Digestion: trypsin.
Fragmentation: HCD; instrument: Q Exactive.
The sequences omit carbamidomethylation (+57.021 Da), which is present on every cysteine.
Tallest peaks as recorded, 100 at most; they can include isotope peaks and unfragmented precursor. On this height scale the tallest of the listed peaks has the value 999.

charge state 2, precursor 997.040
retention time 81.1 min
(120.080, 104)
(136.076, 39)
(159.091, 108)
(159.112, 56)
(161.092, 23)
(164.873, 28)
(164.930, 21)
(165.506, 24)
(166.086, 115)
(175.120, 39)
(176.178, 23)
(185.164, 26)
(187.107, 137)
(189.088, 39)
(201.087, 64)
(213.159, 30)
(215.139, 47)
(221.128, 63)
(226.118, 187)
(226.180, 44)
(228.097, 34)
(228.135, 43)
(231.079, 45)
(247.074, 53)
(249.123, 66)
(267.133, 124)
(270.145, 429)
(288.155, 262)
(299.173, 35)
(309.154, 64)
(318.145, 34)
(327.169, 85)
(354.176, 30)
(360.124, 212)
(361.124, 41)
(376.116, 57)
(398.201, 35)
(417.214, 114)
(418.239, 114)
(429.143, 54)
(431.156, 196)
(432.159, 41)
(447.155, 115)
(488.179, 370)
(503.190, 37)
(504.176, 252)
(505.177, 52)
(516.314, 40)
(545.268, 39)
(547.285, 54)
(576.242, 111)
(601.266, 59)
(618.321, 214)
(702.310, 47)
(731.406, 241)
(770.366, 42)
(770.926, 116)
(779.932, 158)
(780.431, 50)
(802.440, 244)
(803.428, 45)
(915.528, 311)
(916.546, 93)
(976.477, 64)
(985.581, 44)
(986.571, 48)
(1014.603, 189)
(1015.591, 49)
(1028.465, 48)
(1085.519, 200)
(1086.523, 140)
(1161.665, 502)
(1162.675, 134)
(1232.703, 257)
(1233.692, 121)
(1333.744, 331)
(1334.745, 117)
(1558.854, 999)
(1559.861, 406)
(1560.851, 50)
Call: SVTFPQTAFVLALAEGSVR
Confidence: confident
Other contenders: none
Modifications: none
Elemental formula: C91H145N23O27
Theoretical neutral mass: 1992.0680 Da
Explained intensity: 64%
Cleavages seen: 14 of 18
Order taken from the database: S1-V2, P5-Q6, G16-V18
Assigned peaks: y15+ (1558.854); y11+ (1161.665); b3-H2O+ (270.145); y15+ isotope (1559.861); y13+ (1333.744); y9+ (915.528); b3+ (288.155); y12+ (1232.703); y8+ (802.440); y7+ (731.406); y6+ (618.321); y10+ (1014.603); PQ internal (226.118); y15++ (779.932); b2+ (187.107); y11+ isotope (1162.675); y13+ isotope (1334.745); y15-H2O++ (770.926); y4+ (418.239); b4-H2O+ (417.214); imm. F (120.080); PQT internal (327.169); TF internal (249.123); PQT-H2O internal (309.154); AE internal (201.087); TF-CO internal (221.128); a2+ (159.112); y5+ (547.285); y15++ isotope (780.431); y15+ 2nd isotope (1560.851); PQTAF internal (545.268); y1+ (175.120); PQTA internal (398.201); VL internal (213.159); VL-CO internal (185.164)